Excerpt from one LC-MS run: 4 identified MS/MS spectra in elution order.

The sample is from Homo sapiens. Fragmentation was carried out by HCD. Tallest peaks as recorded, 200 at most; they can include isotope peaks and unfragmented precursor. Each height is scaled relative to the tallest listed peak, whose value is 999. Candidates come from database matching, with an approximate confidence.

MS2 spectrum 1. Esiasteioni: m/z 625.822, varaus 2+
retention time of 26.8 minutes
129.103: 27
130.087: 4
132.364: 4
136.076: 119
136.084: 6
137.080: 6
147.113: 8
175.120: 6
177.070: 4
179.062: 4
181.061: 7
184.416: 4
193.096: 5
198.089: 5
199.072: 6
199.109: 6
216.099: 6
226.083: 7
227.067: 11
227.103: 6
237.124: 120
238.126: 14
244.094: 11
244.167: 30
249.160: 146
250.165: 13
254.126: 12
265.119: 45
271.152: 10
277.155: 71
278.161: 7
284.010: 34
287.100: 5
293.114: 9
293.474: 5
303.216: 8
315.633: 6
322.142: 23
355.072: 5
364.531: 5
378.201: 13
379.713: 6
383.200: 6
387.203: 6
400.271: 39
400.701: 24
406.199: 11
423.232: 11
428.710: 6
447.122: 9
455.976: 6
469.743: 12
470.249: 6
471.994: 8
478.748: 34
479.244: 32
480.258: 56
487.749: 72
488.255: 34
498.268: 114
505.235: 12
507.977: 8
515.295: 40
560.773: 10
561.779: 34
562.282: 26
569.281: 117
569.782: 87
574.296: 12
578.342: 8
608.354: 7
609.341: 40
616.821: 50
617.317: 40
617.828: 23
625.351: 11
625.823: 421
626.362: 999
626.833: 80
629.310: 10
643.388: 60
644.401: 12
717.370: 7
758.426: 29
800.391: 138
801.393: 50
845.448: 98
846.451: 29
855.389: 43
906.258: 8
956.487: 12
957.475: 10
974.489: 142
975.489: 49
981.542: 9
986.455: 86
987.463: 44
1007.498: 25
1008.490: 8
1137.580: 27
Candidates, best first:
1. LYESDKDRPK [0.99]
Matched peaks:
- 625.82: parent++
- 249.16: a2
- 974.49: y8
- 136.08: immonium Y
- 569.28: y9++
- 498.27: y4-NH3
- 845.45: y7
- 569.78: y9++ 13C
- 487.75: y8++
- 277.16: b2
- 643.39: y5
- 616.82: parent-H2O++
- 975.49: y8 13C
- 265.12: internal-YE-CO
- 515.30: y4
- 400.27: y3
- 488.26: y8++ 13C
- 478.75: y8-H2O++
- 479.24: y8-NH3++
- 244.17: y2
- 758.43: y6
- 846.45: y7 13C
- 1137.58: y9
- 129.10: y1-H2O
- 1007.50: b8
- 250.17: a2 13C
- 378.20: a3
- 956.49: y8-H2O
- 423.23: y7++
- 406.20: b3
- 560.77: y9-NH3++
- 957.48: y8-NH3
- 293.11: internal-YE
- 147.11: y1
- 278.16: b2 13C
- 379.71: y6++
- 137.08: immonium Y 13C
- 130.09: y1-NH3

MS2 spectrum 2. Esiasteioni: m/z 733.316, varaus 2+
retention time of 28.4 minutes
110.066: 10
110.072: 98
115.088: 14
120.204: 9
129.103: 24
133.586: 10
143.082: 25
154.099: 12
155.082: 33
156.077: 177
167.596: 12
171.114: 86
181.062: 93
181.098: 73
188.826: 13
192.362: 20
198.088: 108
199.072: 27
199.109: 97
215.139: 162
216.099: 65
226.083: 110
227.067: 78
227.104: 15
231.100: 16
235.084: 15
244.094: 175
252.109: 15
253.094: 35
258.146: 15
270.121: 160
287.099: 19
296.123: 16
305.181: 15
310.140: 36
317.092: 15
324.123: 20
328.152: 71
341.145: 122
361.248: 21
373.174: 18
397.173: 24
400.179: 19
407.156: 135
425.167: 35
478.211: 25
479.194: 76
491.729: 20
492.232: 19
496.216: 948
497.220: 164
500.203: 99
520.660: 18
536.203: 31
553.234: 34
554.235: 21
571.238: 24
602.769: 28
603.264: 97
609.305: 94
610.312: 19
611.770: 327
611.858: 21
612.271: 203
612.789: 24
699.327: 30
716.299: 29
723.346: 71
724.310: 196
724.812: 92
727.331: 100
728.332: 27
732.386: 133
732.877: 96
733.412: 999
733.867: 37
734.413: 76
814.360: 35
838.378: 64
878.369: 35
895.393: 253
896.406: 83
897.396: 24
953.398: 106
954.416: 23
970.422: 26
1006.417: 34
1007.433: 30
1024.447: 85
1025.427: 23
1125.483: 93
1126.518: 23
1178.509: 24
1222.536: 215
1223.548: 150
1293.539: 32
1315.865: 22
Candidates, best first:
1. QDPTEGDNLPENH [0.99]
Matched peaks:
- 496.22: y4
- 611.77: y11++
- 895.39: y8
- 1222.54: y11
- 612.27: y11++ 13C
- 724.31: parent-H2O++
- 156.08: y1
- 244.09: b2
- 497.22: y4 13C
- 270.12: y2
- 1223.55: y11 13C
- 341.15: b3
- 226.08: b2-H2O
- 500.20: internal-PTEGD
- 110.07: immonium H
- 199.11: internal-PT
- 603.26: y11-NH3++
- 609.31: y5
- 1125.48: y10
- 724.81: parent-H2O++ 13C
- 171.11: internal-PT-CO
- 227.07: b2-NH3
- 479.19: y4-NH3
- 181.10: internal-PT-H2O
- 328.15: internal-PTE
- 723.35: y6
- 216.10: a2
- 838.38: y7
- 310.14: internal-PTE-H2O
- 425.17: b4-NH3
- 253.09: y2-NH3
- 878.37: y8-NH3
- 1006.42: y9-H2O
- 1293.54: b12-NH3
- 602.77: y11-H2O++
- 970.42: b9
- 478.21: y4-H2O
- 1178.51: b11-H2O
- 571.24: b5
- 324.12: b3-NH3
- 287.10: internal-GDN
- 610.31: y5 13C
- 231.10: internal-TE
- 227.10: internal-PE
- 252.11: y2-H2O

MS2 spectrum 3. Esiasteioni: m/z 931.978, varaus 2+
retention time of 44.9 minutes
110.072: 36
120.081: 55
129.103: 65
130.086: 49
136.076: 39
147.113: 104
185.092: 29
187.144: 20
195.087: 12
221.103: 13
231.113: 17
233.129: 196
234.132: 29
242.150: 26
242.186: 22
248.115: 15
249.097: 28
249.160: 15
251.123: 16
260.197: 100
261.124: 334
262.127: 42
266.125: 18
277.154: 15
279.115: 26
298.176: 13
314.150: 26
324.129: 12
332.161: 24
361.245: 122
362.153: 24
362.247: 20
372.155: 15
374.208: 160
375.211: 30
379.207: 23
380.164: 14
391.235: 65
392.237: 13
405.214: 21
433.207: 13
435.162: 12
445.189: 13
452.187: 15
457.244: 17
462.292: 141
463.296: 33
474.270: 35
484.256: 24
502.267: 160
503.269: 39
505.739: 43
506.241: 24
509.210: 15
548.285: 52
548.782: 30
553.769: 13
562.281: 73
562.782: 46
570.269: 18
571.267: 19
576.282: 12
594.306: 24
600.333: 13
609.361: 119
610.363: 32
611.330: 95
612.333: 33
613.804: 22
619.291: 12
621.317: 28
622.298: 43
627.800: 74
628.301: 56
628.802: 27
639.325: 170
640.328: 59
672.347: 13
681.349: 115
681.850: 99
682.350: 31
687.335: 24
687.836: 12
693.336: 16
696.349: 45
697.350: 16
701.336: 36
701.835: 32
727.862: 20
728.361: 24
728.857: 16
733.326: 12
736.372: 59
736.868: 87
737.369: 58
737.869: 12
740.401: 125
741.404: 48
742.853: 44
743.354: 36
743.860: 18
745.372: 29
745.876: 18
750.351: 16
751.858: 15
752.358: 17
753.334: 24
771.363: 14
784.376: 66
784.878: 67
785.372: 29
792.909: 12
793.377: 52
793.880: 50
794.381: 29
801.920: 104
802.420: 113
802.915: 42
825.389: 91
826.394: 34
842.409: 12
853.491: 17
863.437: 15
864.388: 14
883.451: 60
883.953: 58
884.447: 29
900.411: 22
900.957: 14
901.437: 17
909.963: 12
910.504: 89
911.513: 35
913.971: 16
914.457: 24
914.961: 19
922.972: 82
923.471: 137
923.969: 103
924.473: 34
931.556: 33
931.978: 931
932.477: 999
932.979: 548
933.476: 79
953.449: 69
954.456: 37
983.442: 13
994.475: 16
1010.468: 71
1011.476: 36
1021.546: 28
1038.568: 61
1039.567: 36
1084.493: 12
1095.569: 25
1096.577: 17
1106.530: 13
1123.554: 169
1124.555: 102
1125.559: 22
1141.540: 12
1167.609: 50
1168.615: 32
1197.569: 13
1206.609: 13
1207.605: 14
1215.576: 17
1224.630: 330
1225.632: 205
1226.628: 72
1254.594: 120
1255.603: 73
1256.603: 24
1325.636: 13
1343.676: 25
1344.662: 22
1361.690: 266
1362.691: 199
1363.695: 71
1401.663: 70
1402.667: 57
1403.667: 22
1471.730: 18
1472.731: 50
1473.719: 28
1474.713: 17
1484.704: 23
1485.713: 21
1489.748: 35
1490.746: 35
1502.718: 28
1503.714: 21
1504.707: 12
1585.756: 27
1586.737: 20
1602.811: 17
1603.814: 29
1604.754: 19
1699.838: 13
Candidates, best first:
1. PYLQHGEQGIMFTTLK [0.99]
Matched peaks:
- 932.48: parent++ 13C
- 931.98: parent++
- 932.98: parent++ 13C2
- 261.12: b2
- 1224.63: y11
- 1361.69: y12
- 1225.63: y11 13C
- 1362.69: y12 13C
- 233.13: a2
- 639.33: b5
- 1123.55: b10
- 374.21: b3
- 502.27: b4
- 462.29: y4
- 923.47: parent-NH3++
- 740.40: y6
- 361.25: y3
- 1254.59: b11
- 609.36: y5
- 681.35: y12++
- 802.42: y14++ 13C
- 147.11: y1
- 801.92: y14++
- 923.97: parent-NH3++ 13C
- 1124.56: b10 13C
- 260.20: y2
- 681.85: y12++ 13C
- 611.33: a5
- 825.39: b7
- 910.50: y8
- 736.87: y13-NH3++
- 922.97: parent-H2O++
- 933.48: parent++ 13C3
- 627.80: b11++
- 1255.60: b11 13C
- 562.28: b10++
- 1226.63: y11 13C2
- 1010.47: b9
- 1363.70: y12 13C2
- 1401.66: b12
- 953.45: b8
- 129.10: y1-H2O
- 1038.57: y9
- 883.45: y15++
- 640.33: b5 13C
- 736.37: y13-H2O++
- 883.95: y15++ 13C
- 737.37: y13-NH3++ 13C
- 1402.67: b12 13C
- 628.30: b11++ 13C
- 120.08: immonium F
- 793.38: b14-H2O++
- 793.88: b14-H2O++ 13C
- 1167.61: y10
- 1472.73: y13-NH3
- 130.09: y1-NH3
- 741.40: y6 13C
- 562.78: b10++ 13C
- 696.35: b6
- 742.85: b13-H2O++
- 505.74: b9++
- 622.30: b5-NH3
- 802.92: y14++ 13C2
- 262.13: b2 13C
- 136.08: immonium Y
- 503.27: b4 13C
- 954.46: b8 13C
- 110.07: immonium H
- 701.34: b12++
- 743.35: b13-H2O++ 13C
- 1011.48: b9 13C
- 1039.57: y9 13C
- 911.51: y8 13C
- 1489.75: y13
- 474.27: a4
- 1490.75: y13 13C
- 826.39: b7 13C
- 924.47: parent-NH3++ 13C2
- 463.30: y4 13C
- 612.33: a5 13C
- 610.36: y5 13C
- 701.84: b12++ 13C
- 1168.62: y10 13C
- 682.35: y12++ 13C2
- 375.21: b3 13C
- 794.38: b14-H2O++ 13C2
- 234.13: a2 13C
- 884.45: y15++ 13C2
- 745.37: y13++
- 1502.72: b13
- 621.32: b5-H2O
- 1021.55: y9-NH3
- 1585.76: b14-H2O
- 628.80: b11++ 13C2
- 242.15: internal-LQ
- 279.12: internal-MF
- 1343.68: y12-H2O
- 484.26: b4-H2O
- 1256.60: b11 13C2
- 506.24: b9++ 13C
- 362.15: internal-MFT-H2O
- 379.21: internal-LQH
- 1484.70: b13-H2O
- 1403.67: b12 13C2
- 1125.56: b10 13C2
- 242.19: y2-H2O
- 1344.66: y12-NH3
- 405.21: internal-YLQ
- 1503.71: b13 13C
- 1485.71: b13-H2O 13C
- 1586.74: b14-NH3
- 362.25: y3 13C
- 743.86: b13-H2O++ 13C2
- 266.13: internal-QH
- 1471.73: y13-H2O
- 745.88: y13++ 13C
- 752.36: b13++ 13C
- 853.49: y7
- 1474.71: a13
- 251.12: internal-MF-CO
- 697.35: b6 13C
- 751.86: b13++
- 249.16: internal-YL-CO
- 452.19: internal-QHGE
- 277.15: internal-YL
- 380.16: internal-MFT
- 1207.61: y11-NH3
- 1106.53: b10-NH3
- 553.77: b10-NH3++
- 1206.61: y11-H2O
- 672.35: y12-H2O++
- 1504.71: b13 13C2
- 737.87: y13-NH3++ 13C2
- 792.91: y14-H2O++
- 619.29: b11-NH3++
- 195.09: internal-HG
- 324.13: internal-HGE

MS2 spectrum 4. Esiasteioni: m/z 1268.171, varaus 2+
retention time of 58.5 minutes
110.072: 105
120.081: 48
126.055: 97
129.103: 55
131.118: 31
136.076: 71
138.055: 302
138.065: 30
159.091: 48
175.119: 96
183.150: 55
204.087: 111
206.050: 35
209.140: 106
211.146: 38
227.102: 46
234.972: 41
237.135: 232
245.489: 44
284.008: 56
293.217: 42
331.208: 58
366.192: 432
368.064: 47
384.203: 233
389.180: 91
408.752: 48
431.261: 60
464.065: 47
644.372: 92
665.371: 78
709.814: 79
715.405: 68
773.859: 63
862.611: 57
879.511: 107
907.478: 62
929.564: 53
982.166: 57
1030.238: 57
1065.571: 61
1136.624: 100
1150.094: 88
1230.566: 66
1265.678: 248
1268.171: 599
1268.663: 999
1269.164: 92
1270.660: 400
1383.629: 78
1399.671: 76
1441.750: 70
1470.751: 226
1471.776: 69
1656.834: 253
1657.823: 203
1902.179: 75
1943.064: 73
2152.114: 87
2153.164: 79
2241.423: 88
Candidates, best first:
1. HVFPLATLWAEPLSEEAGGVNGLK [0.90]
Matched peaks:
- 1268.66: parent++ 13C
- 1268.17: parent++
- 366.19: b3-H2O
- 1270.66: y13
- 1656.83: y16
- 1265.68: b11
- 384.20: b3
- 237.14: b2
- 1470.75: y15
- 879.51: b8
- 209.14: a2
- 110.07: immonium H
- 1136.62: b10
- 1269.16: parent++ 13C2
- 644.37: y7
- 1150.09: y22++
- 2152.11: y21
- 665.37: b6
- 715.41: y8
- 1065.57: b9
- 431.26: y4
- 129.10: y1-H2O
- 159.09: immonium W
- 120.08: immonium F
- 227.10: internal-EP